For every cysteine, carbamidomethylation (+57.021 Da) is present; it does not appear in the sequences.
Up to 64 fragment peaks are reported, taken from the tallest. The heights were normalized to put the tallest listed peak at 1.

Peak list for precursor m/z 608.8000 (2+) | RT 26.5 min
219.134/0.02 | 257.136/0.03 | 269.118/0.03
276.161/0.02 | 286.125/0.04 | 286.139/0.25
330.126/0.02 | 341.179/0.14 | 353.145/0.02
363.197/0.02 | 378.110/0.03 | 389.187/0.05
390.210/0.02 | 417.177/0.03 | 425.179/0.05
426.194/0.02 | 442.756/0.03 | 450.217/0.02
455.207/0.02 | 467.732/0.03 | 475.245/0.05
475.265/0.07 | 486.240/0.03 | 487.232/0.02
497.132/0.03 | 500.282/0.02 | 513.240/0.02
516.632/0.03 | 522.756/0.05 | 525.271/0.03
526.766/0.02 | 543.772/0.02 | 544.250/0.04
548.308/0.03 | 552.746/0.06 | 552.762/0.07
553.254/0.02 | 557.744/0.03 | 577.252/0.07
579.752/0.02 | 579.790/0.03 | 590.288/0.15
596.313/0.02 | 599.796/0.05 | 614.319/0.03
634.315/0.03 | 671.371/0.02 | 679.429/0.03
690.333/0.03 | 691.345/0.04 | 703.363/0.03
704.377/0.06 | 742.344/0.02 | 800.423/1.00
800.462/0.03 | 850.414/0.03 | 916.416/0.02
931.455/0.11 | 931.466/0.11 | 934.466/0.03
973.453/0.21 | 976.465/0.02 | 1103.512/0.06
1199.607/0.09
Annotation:
* 276.161 = y2
* 286.139 = b3
* 389.187 = a4
* 417.177 = b4
* 475.265 = y4
* 590.288 = y5
* 599.796 = precursor-18^2
* 703.363 = y6
* 742.344 = b7
* 800.423 = y7
* 931.466 = y8
* 1103.512 = y10
Candidate: IGDMPLDAQTR
ID confidence: 0.99
Other candidates: none
Modifications: none | Theoretical neutral mass: 1215.5918 Da | Precursor error: -5.2 ppm | Share of listed intensity explained: 48% | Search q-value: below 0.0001 | Specificity: one end was not made by the enzyme

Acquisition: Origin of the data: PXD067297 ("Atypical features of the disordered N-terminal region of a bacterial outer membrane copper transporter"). Sample species: Caulobacter vibrioides NA1000. Sample details: strain: NA1000; medium: PYE. Digestion was done with trypsin. The mass spectrometer was timsTOF Pro.